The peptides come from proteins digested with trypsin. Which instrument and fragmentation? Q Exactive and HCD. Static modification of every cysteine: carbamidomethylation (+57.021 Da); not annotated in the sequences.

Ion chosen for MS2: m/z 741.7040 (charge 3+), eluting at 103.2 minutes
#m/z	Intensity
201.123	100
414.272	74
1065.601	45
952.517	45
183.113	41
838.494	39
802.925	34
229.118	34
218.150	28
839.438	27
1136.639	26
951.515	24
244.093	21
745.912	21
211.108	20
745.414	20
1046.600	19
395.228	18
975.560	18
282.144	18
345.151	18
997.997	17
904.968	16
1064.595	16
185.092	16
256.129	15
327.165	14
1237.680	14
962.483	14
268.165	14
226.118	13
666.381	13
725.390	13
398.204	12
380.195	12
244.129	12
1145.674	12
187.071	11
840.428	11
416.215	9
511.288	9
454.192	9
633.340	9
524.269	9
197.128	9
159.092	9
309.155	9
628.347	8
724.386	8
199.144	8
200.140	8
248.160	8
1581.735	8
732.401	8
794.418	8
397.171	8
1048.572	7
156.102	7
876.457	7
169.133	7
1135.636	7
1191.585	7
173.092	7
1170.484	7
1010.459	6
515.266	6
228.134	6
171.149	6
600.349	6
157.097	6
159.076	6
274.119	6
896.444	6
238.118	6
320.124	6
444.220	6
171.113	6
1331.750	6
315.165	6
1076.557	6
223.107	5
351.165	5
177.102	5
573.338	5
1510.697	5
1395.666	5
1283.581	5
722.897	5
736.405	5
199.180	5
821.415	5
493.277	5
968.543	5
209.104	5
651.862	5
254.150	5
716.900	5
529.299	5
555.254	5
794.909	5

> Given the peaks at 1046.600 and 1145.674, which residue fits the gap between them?
The observed gap, 99.074, agrees with the residue mass of valine (V), 99.068.

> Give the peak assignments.
159.08 GT internal, 159.09 immonium W, 169.13 VP-28 internal, 171.11 VA internal, 187.07 AD internal, 197.13 VP internal, 200.14 y2-18, 201.12 a2, 209.10 AH internal, 211.11 b2-18, 218.15 y2, 229.12 b2, 244.09 ADG internal, 268.17 PVA internal, 282.14 b3-18, 320.12 DGF internal, 397.17 b4-18, 414.27 y4, 454.19 b5-18, 573.34 y11^2, 666.38 y12^2, 716.90 y13^2, 736.41 y14-18^2, 745.41 y14^2, 745.91 y14^2 iso1, 794.42 y15-17^2, 802.93 y15^2, 838.49 y8, 876.46 y16^2, 904.97 y17^2, 962.48 y18^2, 975.56 y9, 998.00 y19^2, 1046.60 y10, 1145.67 y11, 1331.75 y12

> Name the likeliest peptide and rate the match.
EVADGFDGTWVAHPDLVPVAK - 0.99

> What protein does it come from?
Malate synthase (NEMVEDRAFT_v1g160432, A7RM90), residues 352 to 372.